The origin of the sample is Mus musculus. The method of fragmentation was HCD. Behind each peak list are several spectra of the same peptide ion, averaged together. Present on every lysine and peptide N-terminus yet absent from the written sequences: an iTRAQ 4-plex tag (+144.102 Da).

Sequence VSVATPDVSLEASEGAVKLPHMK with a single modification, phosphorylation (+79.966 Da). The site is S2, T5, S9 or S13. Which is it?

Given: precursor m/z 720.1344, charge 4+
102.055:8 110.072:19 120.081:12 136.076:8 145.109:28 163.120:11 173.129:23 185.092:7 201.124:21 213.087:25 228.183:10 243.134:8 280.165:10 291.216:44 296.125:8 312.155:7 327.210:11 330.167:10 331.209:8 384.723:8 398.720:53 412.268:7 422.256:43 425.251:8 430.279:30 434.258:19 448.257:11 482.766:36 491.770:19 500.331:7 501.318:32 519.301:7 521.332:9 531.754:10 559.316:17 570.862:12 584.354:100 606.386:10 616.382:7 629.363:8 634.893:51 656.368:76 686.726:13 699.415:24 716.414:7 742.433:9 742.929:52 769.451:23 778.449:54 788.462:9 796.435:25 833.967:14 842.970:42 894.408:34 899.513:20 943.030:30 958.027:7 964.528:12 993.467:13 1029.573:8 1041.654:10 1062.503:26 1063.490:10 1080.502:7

It is on T5, making the peptide VSVAT[Phospho]PDVSLEASEGAVKLPHMK. Ion evidence (b2 at 331.209, b3 at 430.279 and b4 at 501.318) fits T5, not S2. A fit to b7 at 894.408 and y15++ at 943.030 is obtained with T5 and not with S9. The fragment evidence, y11++ at 742.929, y12++ at 778.449 and y13++ at 842.970, agrees with T5 but not with S13.

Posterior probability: 99%
Assigned peaks: b5-H3PO4 at 584.354, y4 at 656.368, y12++ at 778.449, y11++ at 742.929, y9++ at 634.893, y1 at 291.216, y2 at 422.256, y13++ at 842.970, b7 at 894.408, b4 at 501.318, y15++ at 943.030, b3 at 430.279, whole tag at 145.109, b9-H2O at 1062.503, b7-H3PO4 at 796.435, internal-PD at 213.087, y10++ at 699.415, y5 at 769.451, internal-SL-CO at 173.129, internal-SL at 201.124, y14++ at 899.513, immonium H at 110.072, y3 at 559.316, y13-H2O++ at 833.967, y7++ at 570.862, y8++ at 606.386, b9-H2O M+1 at 1063.490, internal-SLE at 330.167, y3++ at 280.165, y6 at 1041.654, y6++ at 521.332, internal-LE at 243.134, immonium E at 102.055, b2 at 331.209, y12+++ at 519.301, b3-H2O at 412.268, internal-PD-CO at 185.092, internal-GAVK at 500.331, b9 at 1080.502, internal-PDV at 312.155